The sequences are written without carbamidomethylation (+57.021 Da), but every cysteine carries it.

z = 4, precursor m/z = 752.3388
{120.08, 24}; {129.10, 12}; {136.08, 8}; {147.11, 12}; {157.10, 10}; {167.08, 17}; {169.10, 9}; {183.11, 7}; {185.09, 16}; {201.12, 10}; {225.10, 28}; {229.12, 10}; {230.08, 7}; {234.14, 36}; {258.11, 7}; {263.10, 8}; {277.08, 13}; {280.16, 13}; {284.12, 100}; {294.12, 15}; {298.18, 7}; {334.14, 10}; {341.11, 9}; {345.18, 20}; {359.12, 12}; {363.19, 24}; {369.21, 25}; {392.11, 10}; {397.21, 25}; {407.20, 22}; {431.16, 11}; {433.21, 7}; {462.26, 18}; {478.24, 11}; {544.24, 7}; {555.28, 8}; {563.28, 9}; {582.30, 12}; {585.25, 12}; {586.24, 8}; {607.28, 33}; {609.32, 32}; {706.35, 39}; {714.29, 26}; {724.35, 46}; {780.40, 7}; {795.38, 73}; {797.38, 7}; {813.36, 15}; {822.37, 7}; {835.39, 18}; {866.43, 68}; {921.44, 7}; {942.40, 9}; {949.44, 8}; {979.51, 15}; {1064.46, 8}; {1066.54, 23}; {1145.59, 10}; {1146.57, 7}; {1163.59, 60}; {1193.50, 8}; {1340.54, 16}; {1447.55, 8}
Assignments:
F immonium 120.08
y1-H2O 129.10
y1 147.11
internal-PS-CO 157.10
internal-PS-H2O 167.08
internal-PA 169.10
internal-SL-H2O 183.11
internal-PS 185.09
internal-SL 201.12
internal-EV 229.12
internal-ND 230.08
y2 234.14
internal-AAD 258.11
internal-DF 263.10
internal-EM[+15.9949] 277.08
internal-LPS-H2O 280.16
b5-H2O 2+ 284.12
internal-LPS 298.18
internal-ADF 334.14
internal-END-H2O 341.11
y3-H2O 345.18
internal-END 359.12
y3 363.19
internal-PSLA 369.21
internal-DEM[+15.9949] 392.11
internal-PADL 397.21
internal-M[+15.9949]PAD 431.16
internal-ADFV 433.21
y4 462.26
internal-PSLAAD 555.28
y11 2+ 582.30
b5 585.25
b10 2+ 586.24
y5 609.32
y6-H2O 706.35
b6 714.29
y6 724.35
y15 2+ 780.40
y7 795.38
b7 813.36
y8 866.43
b8 942.40
y9 979.51
y10 1066.54
y11-H2O 1145.59
y11-NH3 1146.57
y11 1163.59
b12 1447.55
Proposed peptides:
- SH[+15.9949]CIAEVENDEM[+15.9949]PADLPSLAADFVESK | 0.30
- none of these | 0.70

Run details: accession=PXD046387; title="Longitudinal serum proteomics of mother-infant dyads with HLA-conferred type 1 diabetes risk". Taxon: Homo sapiens. Sample details: material: cord blood serum; clinical group: HLA-conferred type 1 diabetes risk; time: birth. For digestion, trypsin was used. Fragmentation by HCD; spectra measured on Q Exactive HF.